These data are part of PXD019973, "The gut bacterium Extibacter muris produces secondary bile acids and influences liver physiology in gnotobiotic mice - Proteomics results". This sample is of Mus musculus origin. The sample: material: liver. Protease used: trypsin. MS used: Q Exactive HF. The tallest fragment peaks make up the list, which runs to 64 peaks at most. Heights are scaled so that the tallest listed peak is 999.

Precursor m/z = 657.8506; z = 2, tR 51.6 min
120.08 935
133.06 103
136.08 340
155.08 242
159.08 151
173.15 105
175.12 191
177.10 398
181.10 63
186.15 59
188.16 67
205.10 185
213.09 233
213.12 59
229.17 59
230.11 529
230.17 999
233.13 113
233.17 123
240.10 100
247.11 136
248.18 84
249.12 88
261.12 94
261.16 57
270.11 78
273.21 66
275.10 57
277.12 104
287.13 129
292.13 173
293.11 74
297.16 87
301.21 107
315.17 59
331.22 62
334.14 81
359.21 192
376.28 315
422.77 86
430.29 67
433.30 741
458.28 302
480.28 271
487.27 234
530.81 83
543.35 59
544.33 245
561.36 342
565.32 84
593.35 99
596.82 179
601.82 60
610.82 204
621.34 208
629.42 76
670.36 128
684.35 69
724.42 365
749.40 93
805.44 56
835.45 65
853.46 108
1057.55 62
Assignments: {"376.28": "y1 +K[TMT6plex]", "433.30": "y2 +G", "561.36": "y3 +Q", "724.42": "y4 +Y", "853.46": "y5 +E", "1057.55": "y7 +GF", "159.08": "b2 +SA", "315.17": "b4 +VG", "543.35": "y3-18", "544.33": "y3-17", "835.45": "y5-18", "297.16": "b4-18", "334.14": "int GFE", "120.08": "F immonium", "136.08": "Y immonium", "230.17": "whole tag"}
Possible peptides: {"SAVGFEYQGK[TMT6plex]": "secure, 99%"}
Chemical formula: C57[13C]4H92N13[15N]O18
Calculated mass: 1313.6819 Da
Precursor mass error: +3.6 ppm
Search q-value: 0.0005
Precursor neutral mass: 1313.687 Da